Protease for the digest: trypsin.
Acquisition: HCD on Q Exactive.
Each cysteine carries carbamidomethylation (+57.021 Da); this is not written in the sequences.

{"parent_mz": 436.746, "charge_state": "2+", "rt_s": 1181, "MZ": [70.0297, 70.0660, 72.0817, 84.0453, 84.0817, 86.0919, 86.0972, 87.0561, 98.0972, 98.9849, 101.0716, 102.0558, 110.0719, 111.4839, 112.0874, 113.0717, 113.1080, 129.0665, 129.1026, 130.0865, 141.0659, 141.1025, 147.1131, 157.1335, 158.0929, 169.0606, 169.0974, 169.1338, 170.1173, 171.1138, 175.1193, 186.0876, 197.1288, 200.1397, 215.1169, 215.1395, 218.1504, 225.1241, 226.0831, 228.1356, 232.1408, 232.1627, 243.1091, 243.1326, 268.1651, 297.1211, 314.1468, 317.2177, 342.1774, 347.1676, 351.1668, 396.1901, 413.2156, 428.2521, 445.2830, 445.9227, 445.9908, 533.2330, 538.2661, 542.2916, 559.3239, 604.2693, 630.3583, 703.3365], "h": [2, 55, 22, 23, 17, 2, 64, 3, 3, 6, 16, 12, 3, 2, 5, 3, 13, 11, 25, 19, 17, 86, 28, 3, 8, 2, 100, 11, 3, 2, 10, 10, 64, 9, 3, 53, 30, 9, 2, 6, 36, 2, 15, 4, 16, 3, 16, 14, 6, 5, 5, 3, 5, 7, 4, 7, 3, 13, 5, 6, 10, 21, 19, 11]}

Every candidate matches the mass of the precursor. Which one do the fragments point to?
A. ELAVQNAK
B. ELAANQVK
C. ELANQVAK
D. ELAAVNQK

The answer is ELANQVAK, option C. The number of matched b and y ions is 5 for A, 4 for B, 7 for C and 4 for D.

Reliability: secure, 99%
Assigned peaks: 147.1131 y1+; 218.1504 y2+; 317.2177 y3+; 445.2830 y4+; 559.3239 y5+; 630.3583 y6+; 243.1326 b2+; 129.1026 y1-H2O+; 130.0865 y1-NH3+; 200.1397 y2-H2O+; 428.2521 y4-NH3+; 542.2916 y5-NH3+; 225.1241 b2-H2O+; 538.2661 b5-H2O+; 102.0558 a1+; 215.1395 a2+; 314.1468 ANQ internal; 342.1774 NQV internal; 413.2156 ANQV internal; 72.0817 imm V; 84.0453 imm E-H2O; 84.0817 imm K-NH3; 86.0972 imm L/I; 87.0561 imm N; 101.0716 imm Q